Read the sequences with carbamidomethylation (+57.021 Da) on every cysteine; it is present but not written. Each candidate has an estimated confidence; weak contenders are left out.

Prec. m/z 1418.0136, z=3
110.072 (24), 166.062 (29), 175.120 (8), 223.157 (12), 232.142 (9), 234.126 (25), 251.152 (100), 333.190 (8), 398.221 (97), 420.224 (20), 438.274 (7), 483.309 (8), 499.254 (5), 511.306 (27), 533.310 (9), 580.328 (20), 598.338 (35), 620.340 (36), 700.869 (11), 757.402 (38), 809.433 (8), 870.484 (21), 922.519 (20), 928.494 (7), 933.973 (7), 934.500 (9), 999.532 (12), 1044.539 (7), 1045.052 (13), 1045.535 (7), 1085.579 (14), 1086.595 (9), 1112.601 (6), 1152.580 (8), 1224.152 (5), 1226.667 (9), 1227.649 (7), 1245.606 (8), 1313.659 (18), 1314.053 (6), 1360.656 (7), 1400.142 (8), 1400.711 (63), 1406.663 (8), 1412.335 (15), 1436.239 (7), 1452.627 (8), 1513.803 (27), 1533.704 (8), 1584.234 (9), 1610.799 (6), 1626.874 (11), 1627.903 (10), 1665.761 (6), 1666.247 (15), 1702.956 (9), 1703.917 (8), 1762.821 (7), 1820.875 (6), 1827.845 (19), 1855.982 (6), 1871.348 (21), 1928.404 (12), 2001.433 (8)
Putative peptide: IHFISPNIYCCGAGTAADTDMTTQLISSNLELHSLSTGR (0.99)
Modifications: only the fixed ones | Chemical formula: C180H287N51O62S3 | Monoisotopic mass: 4251.0035 Da | Precursor error: +3.6 ppm | Intensity explained: 77% | Backbone bonds with an ion: 28 of 38 | From protein: Proteasome subunit beta type-7 (PSMB7, Q99436) | Location: 77-115 | Organism: Homo sapiens | Observed mass: 4251.019 Da
Explained peaks:
| m/z | ion |
|---|---|
| 110.072 | imm. H |
| 175.120 | y1 |
| 223.157 | a2 |
| 232.142 | y2 |
| 251.152 | b2 |
| 333.190 | y3 |
| 398.221 | b3 |
| 420.224 | y4 |
| 483.309 | a4 |
| 511.306 | b4 |
| 533.310 | y5 |
| 580.328 | b5-H2O |
| 598.338 | b5 |
| 620.340 | y6 |
| 700.869 | y13²⁺ |
| 757.402 | y7 |
| 809.433 | b7 |
| 870.484 | y8 |
| 922.519 | b8 |
| 928.494 | y17²⁺ |
| 999.532 | y9 |
| 1044.539 | y19²⁺ |
| 1085.579 | b9 |
| 1112.601 | y10 |
| 1152.580 | y21²⁺ |
| 1226.667 | y11 |
| 1245.606 | b10 |
| 1313.659 | y12 |
| 1400.711 | y13 |
| 1412.335 | prec-NH3³⁺ |
| 1513.803 | y14 |
| 1533.704 | b13 |
| 1584.234 | y30²⁺ |
| 1626.874 | y15 |
| 1665.761 | y31²⁺ |
| 1762.821 | b16 |
| 1827.845 | y34²⁺ |
| 1855.982 | y17 |
| 1871.348 | y35²⁺ |
| 2001.433 | y37²⁺ |

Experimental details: The analysed material came from Homo sapiens. Sample conditions: material: cell line; strain: IOSE397. Protein digestion was performed with trypsin. Note that fragmentation was by HCD.